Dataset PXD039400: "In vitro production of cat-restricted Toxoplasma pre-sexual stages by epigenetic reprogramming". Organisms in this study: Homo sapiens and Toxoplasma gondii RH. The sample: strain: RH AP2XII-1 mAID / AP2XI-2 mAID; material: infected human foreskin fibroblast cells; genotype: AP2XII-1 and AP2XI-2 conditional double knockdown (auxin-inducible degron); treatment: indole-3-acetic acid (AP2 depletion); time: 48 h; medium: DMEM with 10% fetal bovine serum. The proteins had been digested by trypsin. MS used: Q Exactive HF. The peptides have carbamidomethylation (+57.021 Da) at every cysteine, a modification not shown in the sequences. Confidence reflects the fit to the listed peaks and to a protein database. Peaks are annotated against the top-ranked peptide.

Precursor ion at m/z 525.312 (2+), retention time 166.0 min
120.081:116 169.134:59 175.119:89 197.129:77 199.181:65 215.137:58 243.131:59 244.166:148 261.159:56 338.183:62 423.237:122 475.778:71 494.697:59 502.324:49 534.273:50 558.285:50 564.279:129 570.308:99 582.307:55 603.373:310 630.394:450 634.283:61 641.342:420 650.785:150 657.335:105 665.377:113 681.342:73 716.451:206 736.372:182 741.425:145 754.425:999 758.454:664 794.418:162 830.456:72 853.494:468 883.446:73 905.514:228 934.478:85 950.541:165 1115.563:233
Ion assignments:
mz,ion
754.425,y6
853.494,y7
641.342,y5
950.541,y8
120.081,immonium F
175.119,y1
197.129,b2
475.778,y8(2+)
169.134,a2
Sequences that fit:
1. VPVIGYVFR (99%)
Chemical formula: C52H80N12O11; Calculated monoisotopic mass: 1048.6070 Da; Bonds covered: 5 of 8; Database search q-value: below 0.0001; Species: Toxoplasma gondii; Observed mass: 1048.609 Da; Residues whose order the peaks leave open: G5-F8